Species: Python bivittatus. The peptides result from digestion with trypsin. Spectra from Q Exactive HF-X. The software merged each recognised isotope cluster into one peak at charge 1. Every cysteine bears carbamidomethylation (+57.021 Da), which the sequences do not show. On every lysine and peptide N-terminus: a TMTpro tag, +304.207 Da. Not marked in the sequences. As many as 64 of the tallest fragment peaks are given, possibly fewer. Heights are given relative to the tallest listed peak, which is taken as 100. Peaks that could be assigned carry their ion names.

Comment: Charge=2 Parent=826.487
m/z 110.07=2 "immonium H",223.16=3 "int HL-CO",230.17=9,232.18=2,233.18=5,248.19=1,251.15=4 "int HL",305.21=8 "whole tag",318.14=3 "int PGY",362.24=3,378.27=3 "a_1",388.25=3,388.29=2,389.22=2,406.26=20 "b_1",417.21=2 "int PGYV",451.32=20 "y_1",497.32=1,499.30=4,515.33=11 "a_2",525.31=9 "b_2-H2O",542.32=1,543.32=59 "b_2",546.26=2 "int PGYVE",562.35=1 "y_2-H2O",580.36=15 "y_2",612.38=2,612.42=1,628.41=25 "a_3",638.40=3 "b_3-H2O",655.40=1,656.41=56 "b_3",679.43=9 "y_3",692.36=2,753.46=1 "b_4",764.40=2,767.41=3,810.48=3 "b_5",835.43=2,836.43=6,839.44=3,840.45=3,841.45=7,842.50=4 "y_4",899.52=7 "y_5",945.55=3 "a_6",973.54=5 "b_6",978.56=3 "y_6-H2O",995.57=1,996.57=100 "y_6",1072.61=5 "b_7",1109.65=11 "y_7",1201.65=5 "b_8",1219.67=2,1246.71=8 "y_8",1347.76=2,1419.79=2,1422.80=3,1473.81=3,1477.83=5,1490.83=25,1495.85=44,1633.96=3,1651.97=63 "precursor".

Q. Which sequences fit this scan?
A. THLPGYVEK
Confidence: almost certain, 99%

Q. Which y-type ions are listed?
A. y1, y2, y3, y4, y5, y6, y7 and y8.

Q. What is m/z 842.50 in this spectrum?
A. The m/z 842.50 peak is y_4, meaning the last 4 residues (YVEK), charge 1+.

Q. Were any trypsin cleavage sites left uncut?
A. None present.